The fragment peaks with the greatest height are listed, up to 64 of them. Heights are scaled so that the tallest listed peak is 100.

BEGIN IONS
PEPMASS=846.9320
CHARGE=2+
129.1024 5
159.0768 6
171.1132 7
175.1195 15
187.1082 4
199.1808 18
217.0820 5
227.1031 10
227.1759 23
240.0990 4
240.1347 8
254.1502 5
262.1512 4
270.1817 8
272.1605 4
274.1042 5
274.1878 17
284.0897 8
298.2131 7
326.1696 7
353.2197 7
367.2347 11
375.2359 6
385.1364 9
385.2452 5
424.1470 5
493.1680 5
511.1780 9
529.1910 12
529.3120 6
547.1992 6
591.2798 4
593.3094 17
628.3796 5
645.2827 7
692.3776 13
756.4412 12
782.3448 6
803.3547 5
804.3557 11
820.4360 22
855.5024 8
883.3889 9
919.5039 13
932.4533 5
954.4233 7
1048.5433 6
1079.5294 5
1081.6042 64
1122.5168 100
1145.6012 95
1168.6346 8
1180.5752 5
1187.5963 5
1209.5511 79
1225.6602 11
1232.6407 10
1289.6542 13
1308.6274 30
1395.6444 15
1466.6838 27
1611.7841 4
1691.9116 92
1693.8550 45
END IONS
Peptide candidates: {"ILASVSPAATHFYC[Carbamidomethyl]R": 0.99}
Molecular formula: C76H117N21O21S; Monoisotopic mass: 1691.8454 Da; Share of listed intensity explained: 37%; Cleavages seen: 10 of 14; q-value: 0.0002; Source protein: Acyl-CoA dehydrogenase YdbM (ydbM, A0ABY3ZDR6); Location: 169-183; Order taken from the database: P7-A8, F12-C14
Peaks accounted for: y1 175.1195; y4 645.2827; y5 782.3448; y6 883.3889; y7 954.4233; y9 1122.5168; y10 1209.5511; y11 1308.6274; y12 1395.6444; y13 1466.6838; b2 227.1759; b3 298.2131; b4 385.2452; b4-H2O 367.2347; a2 199.1808; internal PAA 240.1347; internal LAS-H2O 254.1502; internal LAS 272.1605

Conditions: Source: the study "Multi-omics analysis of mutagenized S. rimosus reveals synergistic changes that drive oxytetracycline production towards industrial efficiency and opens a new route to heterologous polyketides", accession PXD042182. The sample under study is from Streptomyces rimosus subsp. rimosus. Sample conditions: material: cells. Peptides were generated by digestion with trypsin. The instrument in this experiment was Q Exactive HF. Note that fragments of known charge are reported as if singly charged.